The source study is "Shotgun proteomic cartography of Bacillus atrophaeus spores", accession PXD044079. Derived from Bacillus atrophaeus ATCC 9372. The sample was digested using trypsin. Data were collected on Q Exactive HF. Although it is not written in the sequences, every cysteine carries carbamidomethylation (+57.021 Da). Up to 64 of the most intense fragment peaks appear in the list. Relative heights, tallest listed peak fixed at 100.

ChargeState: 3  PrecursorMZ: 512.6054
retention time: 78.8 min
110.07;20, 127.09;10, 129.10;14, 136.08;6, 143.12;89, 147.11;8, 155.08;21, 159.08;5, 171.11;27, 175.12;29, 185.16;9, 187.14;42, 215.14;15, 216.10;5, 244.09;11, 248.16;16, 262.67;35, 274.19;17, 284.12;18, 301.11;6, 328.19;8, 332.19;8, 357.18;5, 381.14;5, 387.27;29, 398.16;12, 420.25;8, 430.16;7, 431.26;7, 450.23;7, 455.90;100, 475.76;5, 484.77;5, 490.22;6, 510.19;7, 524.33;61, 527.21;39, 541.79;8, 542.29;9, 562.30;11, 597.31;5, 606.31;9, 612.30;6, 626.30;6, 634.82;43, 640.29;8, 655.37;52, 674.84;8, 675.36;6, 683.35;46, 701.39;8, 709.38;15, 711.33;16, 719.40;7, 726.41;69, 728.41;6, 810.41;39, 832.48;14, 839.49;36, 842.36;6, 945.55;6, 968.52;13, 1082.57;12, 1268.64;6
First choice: AVPGENELAMHLVR - 0.99
PTMs: none; Formula: C66H110N20O20S; Monoisotopic mass: 1534.7926 Da; Error: +1.2 ppm; Cleavages seen: 12 of 13; Species: Bacillus atrophaeus; Neutral mass: 1534.794 Da; Order not fixed by the main ion series: A1-V2
Peak identities:
110.07	immonium H
127.09	int PG-CO
143.12	a2
155.08	int PG
171.11	b2
175.12	y1
216.10	int EN-CO
244.09	int EN
262.67	y4++
274.19	y2
284.12	int PGE
328.19	y5++
357.18	int NEL
387.27	y3
398.16	int PGEN
420.25	y7++
430.16	int GENE
455.90	y12+++
475.76	y8-H2O++
484.77	y8++
524.33	y4
527.21	int PGENE
541.79	y9++
542.29	y9++ 13C
597.31	y10-H2O++
606.31	y10++
626.30	y11-NH3++
634.82	y11++
640.29	int PGENEL
655.37	y5
674.84	y12-NH3++
683.35	y12++
709.38	y6-NH3
726.41	y6
839.49	y7
968.52	y8
1082.57	y9
1268.64	y11
Likely interfering peptide: TLTFMVGGAK/2 at m/z 512.78, with y1 147.11, b2 215.14, y4 332.19, y5 431.26, y6 562.30, y8 810.41